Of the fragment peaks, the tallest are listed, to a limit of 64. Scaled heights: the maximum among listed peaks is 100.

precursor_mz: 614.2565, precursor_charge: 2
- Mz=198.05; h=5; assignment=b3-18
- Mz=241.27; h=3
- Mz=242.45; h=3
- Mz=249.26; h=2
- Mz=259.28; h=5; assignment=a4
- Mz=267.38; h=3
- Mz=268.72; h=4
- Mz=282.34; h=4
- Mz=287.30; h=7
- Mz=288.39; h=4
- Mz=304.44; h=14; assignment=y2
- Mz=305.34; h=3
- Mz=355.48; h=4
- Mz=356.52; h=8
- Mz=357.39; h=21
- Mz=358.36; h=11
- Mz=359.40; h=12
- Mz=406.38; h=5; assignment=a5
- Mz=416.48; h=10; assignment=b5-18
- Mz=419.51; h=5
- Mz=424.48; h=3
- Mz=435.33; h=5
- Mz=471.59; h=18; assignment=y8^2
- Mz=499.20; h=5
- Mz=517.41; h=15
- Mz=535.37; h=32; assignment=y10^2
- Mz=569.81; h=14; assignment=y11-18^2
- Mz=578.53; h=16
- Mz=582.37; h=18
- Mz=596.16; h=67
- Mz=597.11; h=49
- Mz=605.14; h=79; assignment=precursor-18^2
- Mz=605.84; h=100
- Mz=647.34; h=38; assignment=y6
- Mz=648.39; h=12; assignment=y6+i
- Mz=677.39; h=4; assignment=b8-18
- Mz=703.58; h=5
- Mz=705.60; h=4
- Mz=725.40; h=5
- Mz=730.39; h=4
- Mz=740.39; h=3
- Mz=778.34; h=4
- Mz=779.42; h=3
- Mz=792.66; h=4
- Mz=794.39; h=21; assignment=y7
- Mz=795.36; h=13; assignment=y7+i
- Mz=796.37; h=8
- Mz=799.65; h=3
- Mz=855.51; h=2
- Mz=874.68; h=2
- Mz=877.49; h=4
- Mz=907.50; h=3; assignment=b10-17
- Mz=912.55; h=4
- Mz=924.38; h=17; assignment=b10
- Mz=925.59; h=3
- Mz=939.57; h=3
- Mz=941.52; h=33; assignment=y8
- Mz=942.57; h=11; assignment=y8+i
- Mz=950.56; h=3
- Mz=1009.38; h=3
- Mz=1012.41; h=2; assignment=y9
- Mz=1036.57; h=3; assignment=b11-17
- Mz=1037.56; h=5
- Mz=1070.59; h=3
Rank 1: ASGAFM(+15.99)GGNDER
P(correct): 99%
PTMs: oxidation on M6 | Chemical formula: C48H74N16O20S | Theoretical neutral mass: 1226.4986 Da | Error: -0.1 ppm | Backbone bonds with an ion: 6 of 11 | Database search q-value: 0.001 | Protein's organism: Synechocystis sp.

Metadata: The sample was obtained from Synechocystis sp. PCC 6803. The protease used was trypsin. Instrument used: LTQ Orbitrap Velos. Low-resolution MS/MS; allow 0.5 m/z on fragment masses.